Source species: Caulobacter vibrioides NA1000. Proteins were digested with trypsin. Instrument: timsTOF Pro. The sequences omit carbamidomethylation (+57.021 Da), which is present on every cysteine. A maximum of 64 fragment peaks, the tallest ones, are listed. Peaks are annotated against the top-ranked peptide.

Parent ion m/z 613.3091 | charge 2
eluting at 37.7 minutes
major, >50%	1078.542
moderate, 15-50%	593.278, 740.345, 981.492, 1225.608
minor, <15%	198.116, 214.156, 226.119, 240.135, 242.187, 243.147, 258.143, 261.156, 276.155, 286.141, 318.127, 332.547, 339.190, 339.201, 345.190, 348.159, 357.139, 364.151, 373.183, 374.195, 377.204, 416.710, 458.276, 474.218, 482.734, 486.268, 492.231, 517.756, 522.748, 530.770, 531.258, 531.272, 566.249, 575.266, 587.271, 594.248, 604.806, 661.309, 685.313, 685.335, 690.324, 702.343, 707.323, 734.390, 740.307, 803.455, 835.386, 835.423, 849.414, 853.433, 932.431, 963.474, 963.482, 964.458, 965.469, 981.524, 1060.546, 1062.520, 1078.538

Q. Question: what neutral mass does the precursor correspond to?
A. The value is 1224.604 Da, the product of (m/z − 1.00728) and 2.

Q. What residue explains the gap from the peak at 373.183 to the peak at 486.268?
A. A gap of 113.085 fits leucine or isoleucine (L/I), residue mass 113.084.

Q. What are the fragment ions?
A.
mz,ion
226.12,int PQ
258.14,y2-H2O
276.16,y2
318.13,int TDT
339.20,int PQL
345.19,a3
364.15,int FTD
373.18,b3
377.20,y3
458.28,a4
474.22,y4-H2O
482.73,y8-NH3^2
486.27,b4
492.23,y4
530.77,y9-H2O^2
531.26,y9-NH3^2
575.27,y5-H2O
593.28,y5
702.34,int PQLFTD
734.39,b6
740.35,y6
835.42,y7-H2O
849.41,b7
853.43,y7
963.48,y8-H2O
964.46,y8-NH3
965.47,y8-NH3 M+1
981.49,y8
1078.54,y9
1225.61,parent

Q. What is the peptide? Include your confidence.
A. FPQLFTDTEK (confidence 0.99)